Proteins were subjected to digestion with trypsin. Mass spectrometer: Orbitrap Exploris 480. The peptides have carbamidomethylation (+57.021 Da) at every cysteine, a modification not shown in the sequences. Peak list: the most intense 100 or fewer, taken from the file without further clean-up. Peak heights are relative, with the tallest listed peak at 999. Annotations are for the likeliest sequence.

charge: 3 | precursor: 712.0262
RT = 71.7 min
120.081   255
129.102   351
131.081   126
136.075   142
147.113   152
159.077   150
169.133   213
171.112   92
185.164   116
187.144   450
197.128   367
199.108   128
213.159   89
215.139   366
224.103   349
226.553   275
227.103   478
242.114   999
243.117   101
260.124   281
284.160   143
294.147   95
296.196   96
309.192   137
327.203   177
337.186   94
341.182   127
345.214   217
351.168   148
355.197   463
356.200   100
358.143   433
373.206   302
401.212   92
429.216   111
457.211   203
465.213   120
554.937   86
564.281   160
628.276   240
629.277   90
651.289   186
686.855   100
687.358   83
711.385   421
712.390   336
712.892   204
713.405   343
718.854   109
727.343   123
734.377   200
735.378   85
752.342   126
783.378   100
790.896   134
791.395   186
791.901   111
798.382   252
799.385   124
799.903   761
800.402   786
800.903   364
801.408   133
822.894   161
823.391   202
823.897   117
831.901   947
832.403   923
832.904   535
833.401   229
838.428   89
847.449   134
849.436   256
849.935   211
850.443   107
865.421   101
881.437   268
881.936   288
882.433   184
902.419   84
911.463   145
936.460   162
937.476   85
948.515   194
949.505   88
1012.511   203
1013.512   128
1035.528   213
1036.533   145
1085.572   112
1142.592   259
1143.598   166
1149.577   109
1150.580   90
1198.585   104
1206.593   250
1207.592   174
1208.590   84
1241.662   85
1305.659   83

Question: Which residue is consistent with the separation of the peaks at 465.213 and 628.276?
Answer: That is a gap of 163.063, so it matches tyrosine (Y) (residue mass 163.063).

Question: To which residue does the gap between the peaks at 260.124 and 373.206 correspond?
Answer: The difference is 113.082, which corresponds to leucine or isoleucine (L/I), residue mass 113.084.

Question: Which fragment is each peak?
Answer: 147.113: y1, 294.147: y2, 351.168: y3, 465.213: y4, 628.276: y5, 727.343: y6, 798.382: y7, 911.463: y8, 1012.511: y9, 1149.577: y10, 1206.593: y11, 1305.659: y12, 718.854: y13²⁺, 783.378: y14²⁺, 831.901: y15²⁺, 881.437: y16²⁺, 159.077: b2, 260.124: b3, 373.206: b4, 129.102: y1-H2O, 401.212: y4-CH4SO, 564.281: y5-CH4SO, 948.515: y9-CH4SO, 1085.572: y10-CH4SO, 1142.592: y11-CH4SO, 1241.662: y12-CH4SO, 686.855: y13-CH4SO²⁺, 799.903: y15-CH4SO²⁺, 822.894: y15-H2O²⁺, 823.391: y15-NH3²⁺, 849.436: y16-CH4SO²⁺, 242.114: b3-H2O, 355.197: b4-H2O, 131.081: a2, 345.214: a4, 358.143: int. PEM, 457.211: int. VPEM, 651.289: int. PEMVGH, 136.075: immonium Y, 243.117: b3-H2O 13C, 356.200: b4-H2O 13C, 629.277: y5 13C, 687.358: y13-CH4SO²⁺ 13C, 799.385: y7 13C, 800.402: y15-CH4SO²⁺ 13C, 800.903: y15-CH4SO²⁺ 13C2, 801.408: y15-CH4SO²⁺ 13C3, 823.897: y15-NH3²⁺ 13C, 832.403: y15²⁺ 13C, 832.904: y15²⁺ 13C2, 833.401: y15²⁺ 13C3, 849.935: y16-CH4SO²⁺ 13C, 850.443: y16-CH4SO²⁺ 13C2, 881.936: y16²⁺ 13C, 882.433: y16²⁺ 13C2, 1013.512: y9 13C, 1143.598: y11-CH4SO 13C, 1150.580: y10 13C, 1207.592: y11 13C, 1208.590: y11 13C2

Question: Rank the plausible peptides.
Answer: ASTIVPEMVGHTIAVYNGM[Oxidation]K
Chance of being right: 99%